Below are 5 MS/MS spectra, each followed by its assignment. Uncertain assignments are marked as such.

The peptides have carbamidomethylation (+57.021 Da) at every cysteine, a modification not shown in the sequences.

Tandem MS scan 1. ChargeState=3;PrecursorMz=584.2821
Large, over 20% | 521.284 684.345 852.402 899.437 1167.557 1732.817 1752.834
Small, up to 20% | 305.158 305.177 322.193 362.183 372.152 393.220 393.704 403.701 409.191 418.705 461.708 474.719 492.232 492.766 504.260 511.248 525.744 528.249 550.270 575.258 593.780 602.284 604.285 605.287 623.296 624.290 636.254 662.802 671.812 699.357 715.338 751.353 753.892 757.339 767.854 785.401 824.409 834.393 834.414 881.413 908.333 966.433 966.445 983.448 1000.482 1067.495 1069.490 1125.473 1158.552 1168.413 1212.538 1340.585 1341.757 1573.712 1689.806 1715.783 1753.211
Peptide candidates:
- HHDK[+86.0368]FTNTYQAFR: good
Mass error: +1.2 ppm
Bond coverage: 8 of 12
What each peak is: y2-NH3 at 305.158; y2 at 322.193; y3 at 393.220; b7-H2O++ at 474.719; y8-NH3++ at 492.232; y4-NH3 at 504.260; y4 at 521.284; b8-NH3++ at 525.744; b4 at 604.285; y5 at 684.345; b11++ at 715.338; b5 at 751.353; y6 at 785.401; a6 at 824.409; b6-H2O at 834.393; b6 at 852.402; y7 at 899.437; b7 at 966.445; y8-NH3 at 983.448; y8 at 1000.482; b8 at 1067.495; b9-H2O at 1212.538; b10-H2O at 1340.585

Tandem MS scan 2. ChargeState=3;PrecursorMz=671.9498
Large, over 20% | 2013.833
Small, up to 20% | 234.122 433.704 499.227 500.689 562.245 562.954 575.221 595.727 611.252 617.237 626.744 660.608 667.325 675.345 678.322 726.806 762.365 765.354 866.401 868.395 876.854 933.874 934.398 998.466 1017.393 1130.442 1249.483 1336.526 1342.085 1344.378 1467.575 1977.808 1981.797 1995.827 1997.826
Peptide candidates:
- FNWNHCGTMTSECK[+86.0368]R: good
Mass error: -0.8 ppm
Bond coverage: 7 of 14
What each peak is: a2 at 234.122; y6++ at 433.704; y7++ at 499.227; b8-NH3++ at 500.689; b4 at 562.245; y4 at 678.322; y11++ at 726.806; y5 at 765.354; y6 at 866.401; y13++ at 876.854; y14++ at 933.874; b8 at 1017.393; b9-H2O at 1130.442; b10 at 1249.483; b11 at 1336.526; precursor at 2013.833

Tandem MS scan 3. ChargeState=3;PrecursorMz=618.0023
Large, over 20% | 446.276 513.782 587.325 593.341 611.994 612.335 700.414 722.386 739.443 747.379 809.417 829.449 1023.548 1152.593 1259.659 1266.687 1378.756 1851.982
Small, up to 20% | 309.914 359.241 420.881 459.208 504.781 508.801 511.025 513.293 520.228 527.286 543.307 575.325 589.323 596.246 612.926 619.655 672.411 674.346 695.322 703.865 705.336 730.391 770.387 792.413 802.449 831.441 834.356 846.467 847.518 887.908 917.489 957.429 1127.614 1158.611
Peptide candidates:
- KDMVILEK[+86.0368]SEFSALR: good
Mass error: +2.1 ppm
Bond coverage: 9 of 14
What each peak is: y3 at 359.241; y4 at 446.276; b8-H2O++ at 513.293; b8-NH3++ at 513.782; y5-H2O at 575.325; b5 at 587.325; y5 at 593.341; precursor-H2O+++ at 611.994; a6 at 672.411; b6 at 700.414; b11++ at 703.865; y6 at 722.386; b12++ at 747.379; y7 at 809.417; b7 at 829.449; y8 at 1023.548; y9 at 1152.593; b10 at 1259.659; y11 at 1378.756; precursor at 1851.982

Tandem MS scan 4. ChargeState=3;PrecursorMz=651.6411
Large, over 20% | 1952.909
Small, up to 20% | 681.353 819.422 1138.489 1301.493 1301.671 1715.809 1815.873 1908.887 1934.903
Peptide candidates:
- HTTSIFDDFAHYEK[+86.0368]R: speculative
What each peak is: y4 at 681.353; y14 at 1815.873; precursor at 1952.909

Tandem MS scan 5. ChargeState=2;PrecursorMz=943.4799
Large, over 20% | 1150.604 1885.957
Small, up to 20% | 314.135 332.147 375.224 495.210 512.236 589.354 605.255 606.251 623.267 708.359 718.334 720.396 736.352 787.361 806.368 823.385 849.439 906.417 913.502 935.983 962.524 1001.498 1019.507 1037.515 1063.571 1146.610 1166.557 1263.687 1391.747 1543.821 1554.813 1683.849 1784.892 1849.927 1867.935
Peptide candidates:
- TTEYQLSTLEMK[+86.0368]DIK: good
Mass error: +3.3 ppm
Bond coverage: 12 of 14
What each peak is: b3-H2O at 314.135; b3 at 332.147; y3 at 375.224; b4 at 495.210; y4 at 589.354; b5-H2O at 605.255; b5 at 623.267; a6 at 708.359; b6-H2O at 718.334; y5 at 720.396; b6 at 736.352; b7 at 823.385; y6 at 849.439; b8-H2O at 906.417; y7 at 962.524; b9-H2O at 1019.507; b9 at 1037.515; y8 at 1063.571; y9 at 1150.604; b10 at 1166.557; y10 at 1263.687; y11 at 1391.747; y12 at 1554.813; y13 at 1683.849; y14 at 1784.892; precursor at 1885.957

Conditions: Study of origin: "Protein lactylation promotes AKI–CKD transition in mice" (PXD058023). Derived from Mus musculus. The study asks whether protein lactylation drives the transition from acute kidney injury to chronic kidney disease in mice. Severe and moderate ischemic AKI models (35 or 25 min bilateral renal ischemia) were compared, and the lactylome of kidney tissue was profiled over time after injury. Digestion was done with trypsin. MS/MS acquired on timsTOF Pro. Where isotope peaks gave a fragment's charge, it was converted to its singly charged m/z.